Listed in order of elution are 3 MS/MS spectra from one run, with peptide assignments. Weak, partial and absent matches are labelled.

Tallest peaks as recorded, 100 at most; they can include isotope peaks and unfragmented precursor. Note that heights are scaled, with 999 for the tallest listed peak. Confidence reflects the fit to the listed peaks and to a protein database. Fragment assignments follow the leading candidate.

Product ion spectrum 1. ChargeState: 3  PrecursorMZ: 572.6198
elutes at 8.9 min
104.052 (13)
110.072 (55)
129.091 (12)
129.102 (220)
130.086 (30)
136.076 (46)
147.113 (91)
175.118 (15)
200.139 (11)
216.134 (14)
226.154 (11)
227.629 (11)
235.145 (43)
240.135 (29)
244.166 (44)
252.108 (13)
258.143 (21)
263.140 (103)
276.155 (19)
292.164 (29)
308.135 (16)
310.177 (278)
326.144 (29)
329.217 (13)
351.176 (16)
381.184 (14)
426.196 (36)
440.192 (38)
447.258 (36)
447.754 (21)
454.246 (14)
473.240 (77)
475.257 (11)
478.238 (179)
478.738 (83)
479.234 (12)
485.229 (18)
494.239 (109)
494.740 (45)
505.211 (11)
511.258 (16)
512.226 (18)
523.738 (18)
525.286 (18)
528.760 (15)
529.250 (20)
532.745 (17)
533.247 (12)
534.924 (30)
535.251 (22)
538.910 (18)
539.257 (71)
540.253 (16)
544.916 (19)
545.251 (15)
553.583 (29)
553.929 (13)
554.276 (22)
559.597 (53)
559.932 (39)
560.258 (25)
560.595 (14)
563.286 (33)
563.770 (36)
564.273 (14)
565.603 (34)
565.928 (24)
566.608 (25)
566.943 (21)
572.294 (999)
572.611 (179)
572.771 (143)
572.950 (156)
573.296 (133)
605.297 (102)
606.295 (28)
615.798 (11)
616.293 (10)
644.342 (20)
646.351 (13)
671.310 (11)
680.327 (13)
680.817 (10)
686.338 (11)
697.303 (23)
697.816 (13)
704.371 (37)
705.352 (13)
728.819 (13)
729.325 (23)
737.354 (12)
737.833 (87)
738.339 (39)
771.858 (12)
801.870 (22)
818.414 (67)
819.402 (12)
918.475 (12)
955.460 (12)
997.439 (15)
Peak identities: none
Proposed peptide: unidentified

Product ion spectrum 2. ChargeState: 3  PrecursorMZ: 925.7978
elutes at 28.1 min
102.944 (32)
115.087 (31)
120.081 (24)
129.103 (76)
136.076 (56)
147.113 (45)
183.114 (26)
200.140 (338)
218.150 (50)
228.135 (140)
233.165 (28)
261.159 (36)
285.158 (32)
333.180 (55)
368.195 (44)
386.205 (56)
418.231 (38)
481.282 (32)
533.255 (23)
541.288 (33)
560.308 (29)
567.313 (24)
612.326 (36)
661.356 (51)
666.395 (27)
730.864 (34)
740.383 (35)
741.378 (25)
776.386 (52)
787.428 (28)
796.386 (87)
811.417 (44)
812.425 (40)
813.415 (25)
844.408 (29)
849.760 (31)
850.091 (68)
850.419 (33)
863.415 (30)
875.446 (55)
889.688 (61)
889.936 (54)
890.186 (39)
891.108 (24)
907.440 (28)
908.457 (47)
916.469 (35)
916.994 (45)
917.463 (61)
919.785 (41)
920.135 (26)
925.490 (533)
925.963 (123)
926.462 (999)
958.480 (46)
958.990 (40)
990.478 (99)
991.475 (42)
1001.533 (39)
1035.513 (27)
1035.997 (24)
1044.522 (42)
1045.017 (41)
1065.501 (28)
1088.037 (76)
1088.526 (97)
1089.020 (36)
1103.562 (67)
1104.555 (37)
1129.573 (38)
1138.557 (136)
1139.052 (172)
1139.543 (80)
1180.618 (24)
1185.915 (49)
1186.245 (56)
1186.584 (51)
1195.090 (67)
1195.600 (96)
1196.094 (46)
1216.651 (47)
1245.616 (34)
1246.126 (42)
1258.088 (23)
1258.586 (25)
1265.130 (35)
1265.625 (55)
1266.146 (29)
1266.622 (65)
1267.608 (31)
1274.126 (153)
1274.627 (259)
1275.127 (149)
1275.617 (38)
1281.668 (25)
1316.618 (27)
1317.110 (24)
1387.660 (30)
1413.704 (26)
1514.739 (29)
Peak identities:
- y1+ +K, 147.113
- y2+ +A, 218.150
- y4+ +AE, 418.231
- y5+ +D, 533.255
- y6+ +K, 661.356
- y7+ +D, 776.386
- y8+ +V, 875.446
- y9+ +D, 990.478
- y10+ +I, 1103.562
- y11+ +Y, 1266.622
- y12+ +F, 1413.704
- y13+ +T, 1514.739
- y17++, 958.480
- y19++ +GD, 1044.522
- y20++ +S, 1088.037
- y21++ +T, 1138.557
- y22++ +L, 1195.090
- y23++ +T, 1245.616
- y24++ +G, 1274.126
- y24+++, 849.760
- b2+ +NI, 228.135
- b3+ +G, 285.158
- b4+ +T, 386.205
- y1-H2O+, 129.103
- y19-H2O++, 1035.513
- y19-NH3++, 1035.997
- y24-H2O++, 1265.130
- b4-H2O+, 368.195
- b5-H2O+, 481.282
- a2+, 200.140
- precursor-NH3+++, 919.785
- imm(F), 120.081
- imm(Y), 136.076
- y24+++ M+1, 850.091
- y24+++ M+2, 850.419
- y17++ M+1, 958.990
- y9+ M+1, 991.475
- y19++ M+1, 1045.017
- y21++ M+1, 1139.052
- y22++ M+1, 1195.600
- y22++ M+2, 1196.094
- y23++ M+1, 1246.126
- y24-H2O++ M+1, 1265.625
- y24++ M+1, 1274.627
- y24++ M+2, 1275.127
- y24++ M+3, 1275.617
Proposed peptide: NIGTLTSGDTKTATFYIDVDKDAEAK at M+1 [0.99]

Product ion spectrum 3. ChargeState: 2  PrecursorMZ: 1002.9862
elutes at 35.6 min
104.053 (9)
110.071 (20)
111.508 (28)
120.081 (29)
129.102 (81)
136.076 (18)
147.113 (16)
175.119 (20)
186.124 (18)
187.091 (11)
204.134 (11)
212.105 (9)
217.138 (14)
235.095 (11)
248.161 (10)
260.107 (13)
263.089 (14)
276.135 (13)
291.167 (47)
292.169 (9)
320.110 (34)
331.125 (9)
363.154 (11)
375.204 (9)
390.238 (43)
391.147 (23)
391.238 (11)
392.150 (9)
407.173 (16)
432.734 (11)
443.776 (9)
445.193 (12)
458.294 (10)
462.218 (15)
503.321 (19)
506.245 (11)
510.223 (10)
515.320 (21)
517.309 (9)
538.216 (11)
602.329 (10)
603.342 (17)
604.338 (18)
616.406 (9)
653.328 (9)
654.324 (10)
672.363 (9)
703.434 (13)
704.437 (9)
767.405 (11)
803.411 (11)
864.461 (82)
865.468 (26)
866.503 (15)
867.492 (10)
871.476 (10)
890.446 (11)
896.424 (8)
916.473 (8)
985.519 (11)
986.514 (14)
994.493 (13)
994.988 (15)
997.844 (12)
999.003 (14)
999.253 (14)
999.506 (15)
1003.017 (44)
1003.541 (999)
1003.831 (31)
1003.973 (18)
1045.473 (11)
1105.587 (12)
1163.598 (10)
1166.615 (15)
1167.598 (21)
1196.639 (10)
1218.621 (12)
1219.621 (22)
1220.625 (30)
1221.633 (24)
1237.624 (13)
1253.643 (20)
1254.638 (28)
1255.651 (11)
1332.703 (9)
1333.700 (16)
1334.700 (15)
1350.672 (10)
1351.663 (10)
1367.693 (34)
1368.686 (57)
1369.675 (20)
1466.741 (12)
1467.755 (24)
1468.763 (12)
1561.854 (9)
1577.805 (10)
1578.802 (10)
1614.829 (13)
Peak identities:
- y1+ +K, 147.113
- y2+ +G, 204.134
- y3+ +S, 291.167
- y4+ +V, 390.238
- y5+ +I, 503.321
- y6+ +L, 616.406
- y7+ +S, 703.434
- y8+ +Y, 866.503
- y11+ +GNE, 1166.615
- y12+ +S, 1253.643
- y13+ +N, 1367.693
- y14+ +V, 1466.741
- b2+ +MM, 263.089
- b3+ +G, 320.110
- b4+ +A, 391.147
- b5+ +F, 538.216
- y1-H2O+, 129.102
- y2-H2O+, 186.124
- y13-NH3+, 1350.672
- a2+, 235.095
- a4+, 363.154
- a5+, 510.223
- internal-MGA, 260.107
- internal-GAF, 276.135
- internal-GAFV, 375.204
- internal-MGAF, 407.173
- imm(M), 104.053
- imm(F), 120.081
- imm(Y), 136.076
- y3+ M+1, 292.169
- y4+ M+1, 391.238
- b4+ M+1, 392.150
- y7+ M+1, 704.437
- y12+ M+1, 1254.638
- y12+ M+2, 1255.651
- y13+ M+1, 1368.686
- y14+ M+1, 1467.755
- y14+ M+2, 1468.763
Proposed peptide: MMGAFVNSGNEYSLIVSGK at M+1 [0.95]

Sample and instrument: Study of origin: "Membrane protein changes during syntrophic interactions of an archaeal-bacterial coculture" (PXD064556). Organisms in this study: Nitratidesulfovibrio vulgaris str. Hildenborough and Methanococcus maripaludis S2. Stationary-phase cells pelleted, washed, sonicated in Tris; 100 µg protein reduced, alkylated and trypsin-digested by protein aggregation capture; peptides analysed by EASY nanoLC1000 with Orbitrap Exploris 480 MS/MS, label-free. The sample: treatment: monoculture; material: whole cells; medium: CCMA medium, anaerobic, 37 °C; time: stationary phase. Protein cleavage by trypsin. Instrument: Orbitrap Exploris 480 (fragmentation by HCD).